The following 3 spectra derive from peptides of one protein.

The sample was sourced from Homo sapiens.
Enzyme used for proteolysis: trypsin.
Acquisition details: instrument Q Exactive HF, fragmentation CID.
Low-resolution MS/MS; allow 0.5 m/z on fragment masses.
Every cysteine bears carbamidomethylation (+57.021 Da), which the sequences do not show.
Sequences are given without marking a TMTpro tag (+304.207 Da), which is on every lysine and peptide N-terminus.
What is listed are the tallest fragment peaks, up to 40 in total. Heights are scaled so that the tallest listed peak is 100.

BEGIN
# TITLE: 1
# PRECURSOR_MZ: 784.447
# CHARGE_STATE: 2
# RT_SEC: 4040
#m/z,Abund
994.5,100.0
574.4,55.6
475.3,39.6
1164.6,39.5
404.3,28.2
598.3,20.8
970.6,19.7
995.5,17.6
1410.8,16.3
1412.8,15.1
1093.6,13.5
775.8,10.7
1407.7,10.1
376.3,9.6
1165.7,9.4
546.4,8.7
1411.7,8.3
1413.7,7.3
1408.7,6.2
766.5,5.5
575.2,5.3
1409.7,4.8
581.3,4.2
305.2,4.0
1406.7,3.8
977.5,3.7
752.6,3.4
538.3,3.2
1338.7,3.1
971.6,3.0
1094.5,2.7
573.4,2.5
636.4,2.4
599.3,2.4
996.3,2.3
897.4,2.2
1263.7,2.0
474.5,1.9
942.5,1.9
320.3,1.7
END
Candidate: VAVPNGQPPSAAR, 99%
Peak annotations:
ion	m/z
a1	376.3
b1 or y4	404.3
b2	475.3
y11-H2O++	538.3
a3	546.4
b3	574.4
b3 isotope	575.2
y6-NH3	581.3
y6	598.3
y6 isotope	599.3
y8-NH3	766.5
prec-H2O++	775.8
y9	897.4
a7	942.5
b7	970.6
b7 isotope	971.6
y10-NH3	977.5
y10	994.5
y10 isotope	995.5
y11	1093.6
y11 isotope	1094.5
y12	1164.6
y12 isotope	1165.7

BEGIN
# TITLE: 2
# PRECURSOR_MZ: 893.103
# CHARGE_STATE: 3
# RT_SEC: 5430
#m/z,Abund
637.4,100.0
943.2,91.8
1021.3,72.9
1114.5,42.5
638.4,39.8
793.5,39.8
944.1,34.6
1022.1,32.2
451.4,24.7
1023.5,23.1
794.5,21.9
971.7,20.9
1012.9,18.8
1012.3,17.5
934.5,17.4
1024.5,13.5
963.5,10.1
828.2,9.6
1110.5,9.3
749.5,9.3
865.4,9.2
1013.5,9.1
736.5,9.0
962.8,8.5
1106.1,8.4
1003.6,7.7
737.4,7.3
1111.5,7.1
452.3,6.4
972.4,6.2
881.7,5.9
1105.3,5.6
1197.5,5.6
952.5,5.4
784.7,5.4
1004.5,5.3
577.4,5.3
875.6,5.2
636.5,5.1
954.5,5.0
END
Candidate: GSQCQSASSGNECNLGVWK, 99%
Peak annotations:
ion	m/z
y1	451.4
y1 isotope	452.3
b3	577.4
y2	637.4
y2 isotope	638.4
y3	736.5
b4	737.4
b12++	749.5
y11++	784.7
y4	793.5
y4 isotope	794.5
y12++	828.2
b5	865.4
b15++	943.2
b6	952.5
b16++	971.7
y6-NH3	1003.6
y6-NH3 isotope	1004.5
b17++	1021.3
b7	1023.5
b7 isotope	1024.5
y17-H2O++	1106.1
b8	1110.5
b8 isotope	1111.5
b9	1197.5

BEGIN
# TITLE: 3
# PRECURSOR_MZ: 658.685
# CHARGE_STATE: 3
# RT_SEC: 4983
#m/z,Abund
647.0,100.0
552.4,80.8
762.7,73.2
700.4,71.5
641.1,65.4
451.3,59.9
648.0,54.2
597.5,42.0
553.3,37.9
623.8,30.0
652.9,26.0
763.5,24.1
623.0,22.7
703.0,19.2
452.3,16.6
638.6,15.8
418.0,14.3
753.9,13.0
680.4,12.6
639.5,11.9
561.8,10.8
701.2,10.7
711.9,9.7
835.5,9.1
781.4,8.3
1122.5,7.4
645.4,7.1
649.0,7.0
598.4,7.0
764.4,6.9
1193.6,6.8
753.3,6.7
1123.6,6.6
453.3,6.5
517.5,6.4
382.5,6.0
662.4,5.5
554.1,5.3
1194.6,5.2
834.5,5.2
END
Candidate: GTEGWESAATQTK, 99%
Peak annotations:
ion	m/z
y1	451.3
y1 isotope	452.3
b7-H2O++	517.5
y2	552.4
y2 isotope	553.3
b9++	597.5
prec-H2O+++	652.9
y3-H2O	662.4
y3	680.4
b11-H2O++	703.0
b11++	711.9
b12++	762.7
y4	781.4
y5-H2O	834.5
b5	835.5
b8	1122.5
b8 isotope	1123.6
b9	1193.6
b9 isotope	1194.6

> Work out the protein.
Trinucleotide repeat-containing gene 6B protein (TNRC6B, Q9UPQ9).